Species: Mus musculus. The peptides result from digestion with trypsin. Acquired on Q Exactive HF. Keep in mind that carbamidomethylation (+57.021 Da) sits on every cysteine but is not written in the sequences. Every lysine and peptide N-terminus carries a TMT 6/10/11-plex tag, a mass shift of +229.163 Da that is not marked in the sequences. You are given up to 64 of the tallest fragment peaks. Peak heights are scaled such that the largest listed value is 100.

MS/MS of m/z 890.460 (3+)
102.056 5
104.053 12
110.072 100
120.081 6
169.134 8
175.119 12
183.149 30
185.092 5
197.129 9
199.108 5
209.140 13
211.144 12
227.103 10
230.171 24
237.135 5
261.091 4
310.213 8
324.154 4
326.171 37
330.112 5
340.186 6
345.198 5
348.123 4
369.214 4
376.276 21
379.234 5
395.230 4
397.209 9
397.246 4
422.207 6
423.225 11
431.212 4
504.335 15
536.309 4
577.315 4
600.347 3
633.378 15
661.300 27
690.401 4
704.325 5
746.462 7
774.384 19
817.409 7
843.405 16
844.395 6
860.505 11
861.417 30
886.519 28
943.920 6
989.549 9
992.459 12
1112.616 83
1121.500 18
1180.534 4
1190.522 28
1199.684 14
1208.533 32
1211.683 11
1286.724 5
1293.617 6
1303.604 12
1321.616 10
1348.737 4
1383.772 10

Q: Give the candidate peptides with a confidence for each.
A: DNSDLSMESIHVPEPVISIAMR
ID confidence: 99%

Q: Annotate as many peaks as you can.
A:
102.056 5 immonium E
104.053 12 immonium M
110.072 100 immonium H
120.081 6 ?
169.134 8 int VP-28
175.119 12 y1
183.149 30 ?
185.092 5 ?
197.129 9 int VP
199.108 5 int PE-28
209.140 13 int HV-28
211.144 12 ?
227.103 10 int PE
230.171 24 cleaved tag
237.135 5 int HV
261.091 4 int ME
310.213 8 int PVI
324.154 4 int PEP
326.171 37 int VPE
330.112 5 int SME-18
340.186 6 ?
345.198 5 b1
348.123 4 int SME
369.214 4 ?
376.276 21 ?
379.234 5 ?
395.230 4 ?
397.209 9 ?
397.246 4 int PVIS
422.207 6 ?
423.225 11 int VPEP
431.212 4 ?
504.335 15 ?
536.309 4 int PEPVI
577.315 4 y5
600.347 3 ?
633.378 15 ?
661.300 27 b4
690.401 4 y6
704.325 5 ?
746.462 7 ?
774.384 19 b5
817.409 7 ?
843.405 16 b6-18
844.395 6 b6-17
860.505 11 ?
861.417 30 b6
886.519 28 y8
943.920 6 ?
989.549 9 ?
992.459 12 b7
1112.616 83 y10
1121.500 18 b8
1180.534 4 a9
1190.522 28 b9-18
1199.684 14 ?
1208.533 32 b9
1211.683 11 y11
1286.724 5 ?
1293.617 6 a10
1303.604 12 b10-18
1321.616 10 b10
1348.737 4 y12
1383.772 10 ?

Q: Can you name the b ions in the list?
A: b1, b4, b5, b6, b7, b8, b9 and b10.

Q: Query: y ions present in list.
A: y1, y5, y6, y8, y10, y11 and y12.

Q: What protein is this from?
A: Elongation factor G, mitochondrial (Gfm1, Q8K0D5), residues 435 to 456.